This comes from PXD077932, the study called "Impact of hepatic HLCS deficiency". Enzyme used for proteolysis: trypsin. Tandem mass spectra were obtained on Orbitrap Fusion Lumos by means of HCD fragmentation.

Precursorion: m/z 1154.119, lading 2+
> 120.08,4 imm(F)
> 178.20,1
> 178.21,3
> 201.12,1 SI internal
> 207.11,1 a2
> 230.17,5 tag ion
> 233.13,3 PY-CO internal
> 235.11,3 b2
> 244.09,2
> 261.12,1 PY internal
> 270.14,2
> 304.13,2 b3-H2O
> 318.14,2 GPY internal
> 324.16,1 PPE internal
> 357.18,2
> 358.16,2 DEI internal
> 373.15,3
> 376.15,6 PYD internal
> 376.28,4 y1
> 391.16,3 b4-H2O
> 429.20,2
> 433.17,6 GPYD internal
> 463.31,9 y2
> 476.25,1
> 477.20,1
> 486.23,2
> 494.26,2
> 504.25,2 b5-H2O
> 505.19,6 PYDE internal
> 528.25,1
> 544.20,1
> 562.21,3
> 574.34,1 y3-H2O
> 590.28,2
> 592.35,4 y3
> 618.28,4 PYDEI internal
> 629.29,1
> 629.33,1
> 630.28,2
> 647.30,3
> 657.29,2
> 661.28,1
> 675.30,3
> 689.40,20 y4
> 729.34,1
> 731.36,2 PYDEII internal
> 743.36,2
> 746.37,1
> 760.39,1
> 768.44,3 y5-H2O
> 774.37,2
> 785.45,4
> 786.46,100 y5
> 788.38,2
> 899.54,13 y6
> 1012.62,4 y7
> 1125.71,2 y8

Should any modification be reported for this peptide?
Yes, this peptide has a TMT 6/10/11-plex tag on K19.

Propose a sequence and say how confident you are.
1. FSSSIVGPYDEIILPPESK(+229.16), 99%

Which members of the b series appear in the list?
b2.

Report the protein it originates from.
Oxaloacetate tautomerase Fahd2a, mitochondrial (Fahd2a, Q3TC72), residues 136 to 154.